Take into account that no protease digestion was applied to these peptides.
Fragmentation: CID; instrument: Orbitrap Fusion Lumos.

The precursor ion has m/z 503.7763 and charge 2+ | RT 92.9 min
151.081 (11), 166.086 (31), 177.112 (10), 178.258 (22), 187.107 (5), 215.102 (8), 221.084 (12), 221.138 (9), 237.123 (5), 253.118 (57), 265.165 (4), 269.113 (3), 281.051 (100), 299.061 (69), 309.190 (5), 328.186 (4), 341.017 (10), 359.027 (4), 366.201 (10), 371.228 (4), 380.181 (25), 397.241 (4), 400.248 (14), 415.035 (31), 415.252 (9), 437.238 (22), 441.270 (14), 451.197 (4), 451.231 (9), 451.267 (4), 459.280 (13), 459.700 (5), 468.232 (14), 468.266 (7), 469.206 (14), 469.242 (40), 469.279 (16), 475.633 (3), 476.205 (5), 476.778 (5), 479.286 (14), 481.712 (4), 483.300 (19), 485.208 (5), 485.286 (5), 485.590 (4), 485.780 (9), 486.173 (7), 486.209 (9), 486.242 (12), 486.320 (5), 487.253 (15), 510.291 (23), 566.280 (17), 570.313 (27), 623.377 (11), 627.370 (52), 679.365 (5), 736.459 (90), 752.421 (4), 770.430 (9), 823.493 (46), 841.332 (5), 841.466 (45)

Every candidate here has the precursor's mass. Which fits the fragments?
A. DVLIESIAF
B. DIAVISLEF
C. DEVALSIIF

DVLIESIAF, listed as A. Looking at matched b and y ions, we get 11 for A, 2 for B and 3 for C.

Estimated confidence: near certain
What each peak is:
166.086: y1+
187.107: a2+
215.102: b2+
237.123: y2+
328.186: b3+
437.238: y4+
441.270: b4+
566.280: y5+
570.313: b5+
679.365: y6+
752.421: b7-H2O+
770.430: b7+
841.466: b8+